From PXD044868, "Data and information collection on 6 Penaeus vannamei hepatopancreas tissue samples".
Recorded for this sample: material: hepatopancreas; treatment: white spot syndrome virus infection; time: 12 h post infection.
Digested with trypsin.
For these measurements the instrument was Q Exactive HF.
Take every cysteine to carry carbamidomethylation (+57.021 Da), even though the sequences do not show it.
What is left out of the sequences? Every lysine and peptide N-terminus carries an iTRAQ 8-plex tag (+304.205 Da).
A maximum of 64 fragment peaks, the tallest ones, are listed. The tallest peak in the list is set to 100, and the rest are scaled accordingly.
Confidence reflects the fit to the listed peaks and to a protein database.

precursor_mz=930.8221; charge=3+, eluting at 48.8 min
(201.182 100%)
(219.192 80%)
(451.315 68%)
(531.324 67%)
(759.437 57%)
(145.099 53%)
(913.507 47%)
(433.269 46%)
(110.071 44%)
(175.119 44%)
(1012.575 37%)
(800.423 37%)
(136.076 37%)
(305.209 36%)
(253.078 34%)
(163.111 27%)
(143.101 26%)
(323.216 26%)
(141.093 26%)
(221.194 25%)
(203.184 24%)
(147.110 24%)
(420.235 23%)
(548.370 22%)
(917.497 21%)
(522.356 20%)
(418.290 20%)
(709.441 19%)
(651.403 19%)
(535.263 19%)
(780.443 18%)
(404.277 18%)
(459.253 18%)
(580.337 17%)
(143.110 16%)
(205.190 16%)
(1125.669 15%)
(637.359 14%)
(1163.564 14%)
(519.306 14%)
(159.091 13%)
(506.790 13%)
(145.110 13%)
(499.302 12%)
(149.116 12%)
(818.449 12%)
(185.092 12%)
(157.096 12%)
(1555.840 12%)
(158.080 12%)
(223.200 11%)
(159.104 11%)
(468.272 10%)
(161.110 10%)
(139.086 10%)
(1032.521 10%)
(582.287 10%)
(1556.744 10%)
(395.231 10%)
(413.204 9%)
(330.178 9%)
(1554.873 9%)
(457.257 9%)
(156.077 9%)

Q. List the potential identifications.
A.
1. QFGYIVLTTSGGVMDHEEAK - high, 99%

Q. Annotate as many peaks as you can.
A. 451.32 -> y1, 522.36 -> y2, 651.40 -> y3, 780.44 -> y4, 917.50 -> y5, 459.25 -> y5(2+), 1032.52 -> y6, 1163.56 -> y7, 582.29 -> y7(2+), 433.27 -> b1, 580.34 -> b2, 637.36 -> b3, 800.42 -> b4, 913.51 -> b5, 1012.58 -> b6, 1125.67 -> b7, 110.07 -> immonium H, 136.08 -> immonium Y

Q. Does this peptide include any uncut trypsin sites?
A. No missed sites.

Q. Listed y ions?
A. y1, y2, y3, y4, y5, y6 and y7.

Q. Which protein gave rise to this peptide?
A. Ribosomal protein S24 (C7M84_020799, A0A423SB40), residues 98 to 117.

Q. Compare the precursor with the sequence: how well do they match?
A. theoretical_mz=930.8246; error=-2.7 ppm.